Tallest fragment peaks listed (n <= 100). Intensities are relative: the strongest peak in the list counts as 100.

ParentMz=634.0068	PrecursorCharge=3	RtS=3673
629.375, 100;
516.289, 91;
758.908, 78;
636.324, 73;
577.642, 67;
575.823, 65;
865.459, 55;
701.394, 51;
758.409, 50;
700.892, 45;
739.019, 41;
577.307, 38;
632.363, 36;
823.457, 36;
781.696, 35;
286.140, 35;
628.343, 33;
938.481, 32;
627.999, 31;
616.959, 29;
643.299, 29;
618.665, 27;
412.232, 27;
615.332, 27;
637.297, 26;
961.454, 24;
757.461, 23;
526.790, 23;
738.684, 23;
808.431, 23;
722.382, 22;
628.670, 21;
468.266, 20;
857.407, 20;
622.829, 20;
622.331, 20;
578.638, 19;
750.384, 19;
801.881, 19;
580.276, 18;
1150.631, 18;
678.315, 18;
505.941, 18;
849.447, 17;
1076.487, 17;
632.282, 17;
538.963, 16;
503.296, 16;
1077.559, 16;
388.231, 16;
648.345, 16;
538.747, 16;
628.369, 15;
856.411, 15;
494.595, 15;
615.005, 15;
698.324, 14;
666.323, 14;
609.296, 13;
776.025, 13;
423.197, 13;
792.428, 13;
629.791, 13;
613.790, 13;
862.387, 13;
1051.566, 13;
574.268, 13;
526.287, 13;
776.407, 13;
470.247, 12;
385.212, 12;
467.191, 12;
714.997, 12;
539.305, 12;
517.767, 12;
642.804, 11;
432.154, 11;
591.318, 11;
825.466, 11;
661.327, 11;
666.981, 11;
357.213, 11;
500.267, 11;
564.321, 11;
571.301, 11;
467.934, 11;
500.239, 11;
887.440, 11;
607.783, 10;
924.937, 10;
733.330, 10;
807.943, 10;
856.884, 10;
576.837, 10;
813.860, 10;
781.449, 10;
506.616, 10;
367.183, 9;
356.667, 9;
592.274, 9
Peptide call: GLDVDHLVIDH[Carbamidomethyl]IQVNR - probable, 90%
PTMs: carbamidomethylation on H11; Elemental formula: C82H134N26O26; Precursor error: +1.2 ppm; Share of listed intensity explained: 53%; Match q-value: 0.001
Ions assigned: 286.140 b3, 357.213 a4, 385.212 b4, 388.231 y3, 412.232 y6^2+, 423.197 int IDH[Carbamidomethyl], 467.191 int DVDH, 500.239 b5, 516.289 y4, 517.767 y8-NH3^2+, 526.287 y8^2+, 538.963 y13^3+, 575.823 y9^2+, 577.307 y14^3+, 577.642 y14^3+ isotope, 615.005 y15^3+, 627.999 p-H2O^3+, 629.375 y5, 632.363 y10^2+, 636.324 b11^2+, 637.297 b6, 700.892 y11^2+, 701.394 y11^2+ isotope, 722.382 a7, 750.384 b7, 758.409 y12^2+, 758.908 y12^2+ isotope, 807.943 y13^2+, 823.457 y6, 849.447 b8, 865.459 y14^2+, 938.481 y7, 1051.566 y8, 1077.559 b10, 1150.631 y9

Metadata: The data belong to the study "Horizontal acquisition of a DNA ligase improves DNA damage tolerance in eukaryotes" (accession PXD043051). In terms of species, the sample is from Adineta vaga. Sample conditions: material: whole animal soluble protein extract. The protease here was trypsin. Data were collected on timsTOF Pro.